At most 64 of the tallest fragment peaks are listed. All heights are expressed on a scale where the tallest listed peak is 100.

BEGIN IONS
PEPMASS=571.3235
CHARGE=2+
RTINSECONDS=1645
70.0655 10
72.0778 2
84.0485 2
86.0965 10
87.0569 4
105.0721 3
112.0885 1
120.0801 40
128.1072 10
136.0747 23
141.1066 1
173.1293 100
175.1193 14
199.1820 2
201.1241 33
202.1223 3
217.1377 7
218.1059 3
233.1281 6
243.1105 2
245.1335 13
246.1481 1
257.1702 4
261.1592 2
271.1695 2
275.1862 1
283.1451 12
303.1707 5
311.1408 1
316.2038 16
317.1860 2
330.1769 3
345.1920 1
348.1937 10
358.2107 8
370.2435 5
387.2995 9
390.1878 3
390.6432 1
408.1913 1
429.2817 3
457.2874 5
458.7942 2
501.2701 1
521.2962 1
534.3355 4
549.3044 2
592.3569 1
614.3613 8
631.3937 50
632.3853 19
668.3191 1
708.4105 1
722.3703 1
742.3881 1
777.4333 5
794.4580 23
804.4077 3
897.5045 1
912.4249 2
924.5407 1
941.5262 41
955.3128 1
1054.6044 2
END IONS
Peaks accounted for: 70.0655: imm. P | 86.0965: imm. L/I | 112.0885: imm. R-17 | 120.0801: imm. F | 136.0747: imm. Y | 173.1293: a(2) | 175.1193: y(1) | 201.1241: b(2) | 217.1377: internal PF-28 | 245.1335: internal PF | 261.1592: internal IF | 283.1451: internal FY-28 | 311.1408: internal FY | 316.2038: y(5)^2+ | 348.1937: b(3) | 358.2107: internal PFI | 370.2435: y(3)-17 | 408.1913: internal FYP | 457.2874: internal PFIV | 534.3355: y(4) | 614.3613: y(5)-17 | 631.3937: y(5) | 777.4333: y(6)-17 | 794.4580: y(6) | 941.5262: y(7) | 1054.6044: y(8)
Match: SIFYPFIVR [99%]
PTMs: none
Chemical formula: C58H84N12O12
Monoisotopic mass: 1140.6332 Da
Precursor mass error: -0.6 ppm
From protein: L-2-hydroxyglutarate dehydrogenase, mitochondrial (410999, A0A7M7GZX1)
Residues: 366-374
Neutral mass: 1140.632 Da
Residues whose order the peaks leave open: F6-V8

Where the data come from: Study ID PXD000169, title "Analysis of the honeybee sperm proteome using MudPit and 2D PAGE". The specimen is from Apis mellifera. Conditions of this sample: material: sperm; time: adult male, 2-3 weeks after emergence; method: MudPIT, strong cation exchange then C18, Agilent QTOF. Protease used: trypsin.